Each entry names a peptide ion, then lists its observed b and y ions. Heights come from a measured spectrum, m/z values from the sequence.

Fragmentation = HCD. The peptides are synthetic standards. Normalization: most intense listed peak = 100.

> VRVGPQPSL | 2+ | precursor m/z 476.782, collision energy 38
637.378 ... 100 [b6], 316.187 ... 38 [y3], 412.267 ... 29 [b4], 219.134 ... 20 [y2], 132.102 ... 18 [y1]
255.163 ... 16 [b5^2], 256.177 ... 14 [b2], 509.319 ... 10 [b5], 319.193 ... 5 [b6^2], 355.245 ... 4 [b3]
598.320 ... 2 [y6], 206.637 ... 2 [b4^2], 821.463 ... 2 [b8]

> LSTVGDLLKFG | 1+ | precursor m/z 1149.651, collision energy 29
1074.619 ... 100 [b10], 686.372 ... 60 [b7], 573.288 ... 47 [b6], 351.203 ... 44 [y3], 799.456 ... 36 [b8]
927.551 ... 29 [b9], 464.287 ... 25 [y4], 577.371 ... 23 [y5], 749.419 ... 22 [y7], 949.535 ... 9 [y9]
848.488 ... 8 [y8], 401.239 ... 7 [b4], 1036.567 ... 6 [y10], 458.261 ... 5 [b5], 692.398 ... 4 [y6]
302.171 ... 4 [b3], 201.123 ... 2 [b2], 223.108 ... 2 [y2]

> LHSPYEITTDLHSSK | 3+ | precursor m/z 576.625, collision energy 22
739.362 ... 100 [y13^2], 251.150 ... 36 [b2], 727.341 ... 28 [b6], 888.442 ... 25 [y8], 695.846 ... 22 [y12^2]
787.394 ... 21 [y7], 444.725 ... 20 [y8^2], 840.425 ... 13 [b7], 471.240 ... 9 [b8^2], 338.182 ... 9 [b3]
686.347 ... 9 [y6], 501.267 ... 8 [y9^2], 807.892 ... 8 [y14^2], 364.174 ... 7 [b6^2], 420.716 ... 7 [b7^2]
321.177 ... 6 [y3], 458.236 ... 6 [y4], 704.349 ... 5 [b12^2], 1001.526 ... 5 [y9], 571.320 ... 5 [y5]
286.164 ... 5 [y5^2], 394.201 ... 4 [y7^2], 598.298 ... 3 [b5], 147.113 ... 3 [y1], 234.145 ... 2 [y2]
747.865 ... 2 [b13^2], 1157.547 ... 2 [b10], 565.788 ... 2 [y10^2]

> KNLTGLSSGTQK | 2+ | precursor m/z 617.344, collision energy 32
878.458 ... 100 [y9], 1105.585 ... 81 [y11], 777.410 ... 71 [y8], 991.542 ... 67 [y10], 147.113 ... 45 [y1]
607.305 ... 40 [y6], 520.273 ... 28 [y5], 356.229 ... 26 [b3], 243.145 ... 24 [b2], 627.382 ... 16 [b6]
457.277 ... 15 [b4], 959.516 ... 13 [b10], 720.389 ... 11 [y7], 1087.574 ... 10 [b11], 275.171 ... 9 [y2]
433.241 ... 9 [y4], 376.219 ... 8 [y3]

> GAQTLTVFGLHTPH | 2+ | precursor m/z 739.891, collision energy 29
1008.526 ... 100 [y9], 808.410 ... 73 [y7], 253.130 ... 64 [y2], 358.172 ... 57 [b4], 661.342 ... 45 [y6]
907.478 ... 41 [y8], 257.124 ... 39 [b3], 156.077 ... 36 [y1], 491.236 ... 28 [y4], 1121.610 ... 26 [y10]
1222.658 ... 26 [y11], 354.177 ... 24 [y3], 129.066 ... 18 [b2], 471.256 ... 18 [b5], 611.833 ... 13 [y11^2]
572.304 ... 12 [b6], 675.862 ... 10 [y12^2], 662.356 ... 9 [b13^2], 604.320 ... 9 [y5], 454.243 ... 9 [y8^2]
1125.605 ... 8 [b11], 561.309 ... 8 [y10^2], 1226.653 ... 8 [b12], 504.767 ... 7 [y9^2], 671.372 ... 6 [b7]
711.380 ... 6 [y13^2], 818.441 ... 3 [b8], 875.462 ... 2 [b9], 988.546 ... 2 [b10], 404.709 ... 1 [y7^2]
1323.706 ... 1 [b13]